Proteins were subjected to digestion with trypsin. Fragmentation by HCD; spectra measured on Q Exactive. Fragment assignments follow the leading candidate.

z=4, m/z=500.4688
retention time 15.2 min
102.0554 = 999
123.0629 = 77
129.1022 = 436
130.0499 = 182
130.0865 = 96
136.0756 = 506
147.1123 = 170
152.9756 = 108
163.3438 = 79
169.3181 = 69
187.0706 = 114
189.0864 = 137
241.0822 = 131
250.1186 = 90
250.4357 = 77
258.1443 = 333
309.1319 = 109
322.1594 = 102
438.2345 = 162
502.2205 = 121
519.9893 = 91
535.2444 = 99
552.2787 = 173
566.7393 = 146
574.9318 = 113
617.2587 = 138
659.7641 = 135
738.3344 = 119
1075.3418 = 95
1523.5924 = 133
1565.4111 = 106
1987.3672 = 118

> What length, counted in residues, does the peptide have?
It contains 16 residues.

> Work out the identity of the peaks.
E immonium (102.0554) | y1-H2O (129.1022) | y1-NH3 (130.0865) | Y immonium (136.0756) | y1 (147.1123) | int EG (187.0706) | a2 (189.0864) | y2-NH3 (258.1443) | b5^2+ (309.1319) | y3 (438.2345) | b4 (502.2205) | y4-NH3 (535.2444) | y4 (552.2787) | b9^2+ (566.7393) | b5 (617.2587) | b11^2+ (659.7641) | y6 (738.3344)

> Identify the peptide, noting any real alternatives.
1) SEREDKEEEEGENYQK (prob. 0.99)

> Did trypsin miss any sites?
2 in total, after R3 and K6.

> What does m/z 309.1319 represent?
Identity of m/z 309.1319: b5^2+ - the first 5 residues (SERED), charge 2+.